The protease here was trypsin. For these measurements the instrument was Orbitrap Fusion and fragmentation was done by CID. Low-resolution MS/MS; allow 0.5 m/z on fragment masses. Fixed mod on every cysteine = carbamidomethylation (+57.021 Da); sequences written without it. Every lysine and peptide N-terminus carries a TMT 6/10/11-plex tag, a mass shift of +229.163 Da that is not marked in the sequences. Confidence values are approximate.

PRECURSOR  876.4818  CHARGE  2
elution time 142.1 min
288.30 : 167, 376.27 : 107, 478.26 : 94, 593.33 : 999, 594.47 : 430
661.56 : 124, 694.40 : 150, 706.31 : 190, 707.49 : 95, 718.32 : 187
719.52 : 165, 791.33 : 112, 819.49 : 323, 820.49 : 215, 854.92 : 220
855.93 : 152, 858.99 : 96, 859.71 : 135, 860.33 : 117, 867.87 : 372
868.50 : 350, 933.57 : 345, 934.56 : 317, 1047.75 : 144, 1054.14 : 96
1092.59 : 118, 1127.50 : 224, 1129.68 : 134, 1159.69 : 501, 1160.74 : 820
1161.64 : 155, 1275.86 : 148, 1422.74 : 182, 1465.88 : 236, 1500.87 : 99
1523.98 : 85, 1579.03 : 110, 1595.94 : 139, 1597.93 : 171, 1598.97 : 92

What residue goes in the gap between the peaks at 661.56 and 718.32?
The two peaks differ by 56.76; this matches glycine (G), residue mass 57.02.

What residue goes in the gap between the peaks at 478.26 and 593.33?
Between the peaks lies a gap of 115.07, matching aspartate (D), for which the residue mass is 115.03.

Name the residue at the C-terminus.
Arginine, R.

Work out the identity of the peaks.
288.30 (y2 +LR); 661.56 (y5 +PFE); 718.32 (y6 +G); 1159.69 (y10); 478.26 (b2 +TF); 593.33 (b3 +D); 706.31 (b4 +L); 1160.74 (a9); 819.49 (y7 or b5); 933.57 (y8 or b6); 867.87 (parent-18^2); 594.47 (b3+i); 707.49 (b4+i)

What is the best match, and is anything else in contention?
1) TFDLINTGPFELR	99%

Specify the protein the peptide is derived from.
Hydrocephalus-inducing protein (PAPYR_1595, A0ABQ8UX09), residues 231 to 243.

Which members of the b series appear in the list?
b2, b3 and b4.

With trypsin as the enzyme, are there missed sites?
No site was missed.